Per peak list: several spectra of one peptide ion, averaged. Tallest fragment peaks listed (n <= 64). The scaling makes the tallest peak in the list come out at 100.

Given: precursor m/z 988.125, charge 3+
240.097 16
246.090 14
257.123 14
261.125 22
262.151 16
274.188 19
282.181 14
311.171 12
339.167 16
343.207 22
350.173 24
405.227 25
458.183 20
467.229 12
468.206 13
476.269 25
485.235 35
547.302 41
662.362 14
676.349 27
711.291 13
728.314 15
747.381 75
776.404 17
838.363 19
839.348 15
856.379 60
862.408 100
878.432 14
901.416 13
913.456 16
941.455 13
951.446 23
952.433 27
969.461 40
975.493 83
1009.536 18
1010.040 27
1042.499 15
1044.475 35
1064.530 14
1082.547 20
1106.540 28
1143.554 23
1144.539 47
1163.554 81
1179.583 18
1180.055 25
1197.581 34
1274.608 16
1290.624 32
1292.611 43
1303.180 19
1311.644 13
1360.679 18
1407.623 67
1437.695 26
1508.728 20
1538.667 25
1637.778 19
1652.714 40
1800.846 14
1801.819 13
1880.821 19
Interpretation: QQVEN(+0.98)GAQIIDINMDEGMLDAEAAMVR (99%)
Molecular formula: C121H200N34O46S3 | Intensity explained: 64% | Backbone bonds with an ion: 20 of 26 | Protein: Methionine synthase (metH, P13009) | Species: Escherichia coli | Order not shown by the fragments: V3-E4, N5-A7, D15-E16, V26-R27
Fragment ions: 274.188 (y2), 405.227 (y3), 476.269 (y4), 547.302 (y5), 676.349 (y6), 747.381 (y7), 862.408 (y8), 975.493 (y9), 1106.540 (y10), 1163.554 (y11), 1407.623 (y13), 1538.667 (y14), 1652.714 (y15), 1880.821 (y17), 257.123 (b2), 485.235 (b4), 728.314 (b7), 856.379 (b8), 969.461 (b9), 1082.547 (b10), 1197.581 (b11), 1144.539 (y21-H2O++), 240.097 (b2-NH3), 339.167 (b3-NH3), 467.229 (b4-H2O), 468.206 (b4-NH3), 711.291 (b7-NH3), 838.363 (b8-H2O), 839.348 (b8-NH3), 951.446 (b9-H2O), 952.433 (b9-NH3), 1064.530 (b10-H2O), 246.090 (int(NM))

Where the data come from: The analysed material came from Escherichia coli. The experiment used HCD for fragmentation.